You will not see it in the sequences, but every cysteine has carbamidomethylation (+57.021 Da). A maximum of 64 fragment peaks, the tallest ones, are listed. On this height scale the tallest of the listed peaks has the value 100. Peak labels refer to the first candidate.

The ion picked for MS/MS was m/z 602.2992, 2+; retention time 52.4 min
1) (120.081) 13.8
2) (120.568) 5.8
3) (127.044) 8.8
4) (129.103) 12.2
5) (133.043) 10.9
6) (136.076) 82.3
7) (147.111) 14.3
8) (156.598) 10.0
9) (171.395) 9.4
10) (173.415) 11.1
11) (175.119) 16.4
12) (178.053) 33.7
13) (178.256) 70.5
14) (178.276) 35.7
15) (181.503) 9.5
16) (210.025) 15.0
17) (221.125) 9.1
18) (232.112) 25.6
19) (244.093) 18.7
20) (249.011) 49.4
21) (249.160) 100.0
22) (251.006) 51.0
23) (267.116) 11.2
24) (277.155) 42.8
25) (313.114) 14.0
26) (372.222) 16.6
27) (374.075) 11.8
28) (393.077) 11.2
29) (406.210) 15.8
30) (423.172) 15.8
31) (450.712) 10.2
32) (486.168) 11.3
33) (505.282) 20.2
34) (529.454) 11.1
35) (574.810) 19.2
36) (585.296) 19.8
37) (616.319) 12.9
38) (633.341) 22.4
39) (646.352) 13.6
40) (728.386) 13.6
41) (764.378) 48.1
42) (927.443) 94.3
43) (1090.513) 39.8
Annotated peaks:
129.103 y_1-18
136.076 immonium Y
147.111 y_1
249.160 a_2
277.155 b_2
406.210 y_3
423.172 internal-YMQ
505.282 y_4
616.319 y_5-17
633.341 y_5
764.378 y_6
927.443 y_7
1090.513 y_8
Candidates, best first:
1. IYYMQVQMK (prob. 0.99)
Mods: none
Chemical formula: C55H86N12O14S2
Intensity explained: 48%
From protein: Protein FAM170A (Fam170a, Q66LM6)
Position in protein: 124-132
Species: Mus musculus
Observed mass: 1202.584 Da
Residues the ladder does not order: Q7-M8

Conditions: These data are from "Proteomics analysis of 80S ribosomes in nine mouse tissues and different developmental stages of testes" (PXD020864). Organism: Mus musculus. Conditions of this sample: material: testis; time: adult; extract: 80S ribosome (monosome) proteins. The protease here was trypsin. Peptides were fragmented with HCD and the spectra were recorded on Orbitrap Fusion Lumos.